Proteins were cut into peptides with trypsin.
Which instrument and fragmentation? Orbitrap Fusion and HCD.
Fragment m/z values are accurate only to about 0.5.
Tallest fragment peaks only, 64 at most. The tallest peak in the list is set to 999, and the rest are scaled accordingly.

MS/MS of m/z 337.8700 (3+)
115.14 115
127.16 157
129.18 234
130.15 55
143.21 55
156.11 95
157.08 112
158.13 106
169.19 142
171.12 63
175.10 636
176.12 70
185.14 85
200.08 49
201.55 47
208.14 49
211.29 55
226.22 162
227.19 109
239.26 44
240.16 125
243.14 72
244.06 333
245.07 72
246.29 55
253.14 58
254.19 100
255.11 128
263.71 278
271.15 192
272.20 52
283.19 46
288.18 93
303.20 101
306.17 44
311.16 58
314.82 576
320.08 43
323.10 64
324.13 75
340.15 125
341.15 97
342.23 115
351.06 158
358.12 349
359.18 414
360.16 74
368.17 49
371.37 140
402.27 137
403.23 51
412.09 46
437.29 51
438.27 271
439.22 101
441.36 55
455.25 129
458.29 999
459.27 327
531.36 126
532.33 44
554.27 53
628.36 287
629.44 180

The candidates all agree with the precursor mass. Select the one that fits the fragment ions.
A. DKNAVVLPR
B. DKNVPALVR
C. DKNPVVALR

(C)
For the b and y ions, the match counts are 5 for A, 5 for B and 8 for C.

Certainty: firm, 99%
What each peak is:
y1	175.10
y2	288.18
y3	359.18
y4	458.29
b2	244.06
b3	358.12
b4	455.25
b5	554.27
y1-H2O	157.08
y2-NH3	271.15
y3-NH3	342.23
b3-H2O	340.15
y3 iso1	360.16
y4 iso1	459.27